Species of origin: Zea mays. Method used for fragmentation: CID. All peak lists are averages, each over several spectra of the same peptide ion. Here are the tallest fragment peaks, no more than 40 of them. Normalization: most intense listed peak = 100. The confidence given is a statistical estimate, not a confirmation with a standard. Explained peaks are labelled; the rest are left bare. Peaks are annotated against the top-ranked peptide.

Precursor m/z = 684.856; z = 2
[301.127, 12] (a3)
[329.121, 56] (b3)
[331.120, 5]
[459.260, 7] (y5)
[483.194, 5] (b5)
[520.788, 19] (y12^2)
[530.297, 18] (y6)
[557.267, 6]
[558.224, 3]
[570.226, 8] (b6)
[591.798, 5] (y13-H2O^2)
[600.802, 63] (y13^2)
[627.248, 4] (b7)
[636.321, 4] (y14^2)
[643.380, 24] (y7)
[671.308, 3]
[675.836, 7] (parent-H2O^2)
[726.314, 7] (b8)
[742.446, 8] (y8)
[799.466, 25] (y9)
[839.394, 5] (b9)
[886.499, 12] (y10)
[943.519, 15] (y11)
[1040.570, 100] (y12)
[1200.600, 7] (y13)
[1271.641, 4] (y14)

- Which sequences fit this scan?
  #1 PAC(+57.02)PGSGVIAGGAVR - 99%

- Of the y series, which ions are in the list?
  y5, y6, y7, y8, y9, y10, y11, y12, y13 and y14.

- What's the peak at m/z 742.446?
  mz=742.446; ion=y8; description=the last 8 residues (VIAGGAVR), charge 1+

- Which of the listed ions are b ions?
  b3, b5, b6, b7, b8 and b9.

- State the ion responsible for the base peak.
  The identity of the m/z 1040.570 peak is y12: the last 12 residues (PGSGVIAGGAVR), charge 1+.